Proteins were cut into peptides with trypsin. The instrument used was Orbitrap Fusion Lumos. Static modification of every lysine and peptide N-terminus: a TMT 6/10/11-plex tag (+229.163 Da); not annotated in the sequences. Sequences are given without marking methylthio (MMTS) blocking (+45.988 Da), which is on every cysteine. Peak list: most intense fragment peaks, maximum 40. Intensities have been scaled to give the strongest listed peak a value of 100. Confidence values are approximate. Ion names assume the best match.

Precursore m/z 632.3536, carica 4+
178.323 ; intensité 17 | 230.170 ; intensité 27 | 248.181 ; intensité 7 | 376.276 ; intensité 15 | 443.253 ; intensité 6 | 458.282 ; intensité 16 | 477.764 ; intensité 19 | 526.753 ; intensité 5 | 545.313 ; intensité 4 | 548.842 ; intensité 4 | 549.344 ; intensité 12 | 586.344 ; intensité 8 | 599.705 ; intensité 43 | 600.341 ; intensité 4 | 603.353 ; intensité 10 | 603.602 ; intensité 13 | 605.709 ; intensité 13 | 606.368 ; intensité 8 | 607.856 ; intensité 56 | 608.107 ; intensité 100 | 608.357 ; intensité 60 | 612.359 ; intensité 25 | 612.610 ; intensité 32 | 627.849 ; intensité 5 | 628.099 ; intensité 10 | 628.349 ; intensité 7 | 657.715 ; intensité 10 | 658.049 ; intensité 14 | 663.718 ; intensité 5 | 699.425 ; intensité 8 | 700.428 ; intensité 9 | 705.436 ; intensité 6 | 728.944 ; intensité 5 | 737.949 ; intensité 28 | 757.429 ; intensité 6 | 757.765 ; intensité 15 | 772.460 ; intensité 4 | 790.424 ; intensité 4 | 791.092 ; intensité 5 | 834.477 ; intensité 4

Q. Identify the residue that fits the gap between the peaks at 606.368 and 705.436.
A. The gap amounts to 99.068; the matching residue is valine (V) at residue mass 99.068.

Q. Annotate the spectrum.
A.
  376.276 y1
  606.368 y3
  705.436 y4
  834.477 y5
  737.949 y9++
  458.282 b2
  545.313 b3
  443.253 b6++
  526.753 b7++
  728.944 y9-H2O++
  772.460 y10-H3PO4++
  477.764 b7-H3PO4++
  607.856 precursor-H3PO4++++
  627.849 precursor-H2O++++
  628.099 precursor-NH3++++
  230.170 cleaved tag
  608.107 precursor-H3PO4++++ isotope
  608.357 precursor-H3PO4++++ 2nd isotope
  628.349 precursor-NH3++++ isotope

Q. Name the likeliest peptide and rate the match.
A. LDSPSRS(ph)PSKVEVTEK
Chance of being right: 0.98

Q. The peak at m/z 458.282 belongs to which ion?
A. Ion: b2. m/z: 458.282. Corresponds to the first 2 residues (LD), charge 1+.

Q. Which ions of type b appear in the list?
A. b2, b3, b6 and b7.

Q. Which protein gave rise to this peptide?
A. Phospholipid transfer protein C2CD2L (C2cd2l, Q80X80), residues 462 to 477.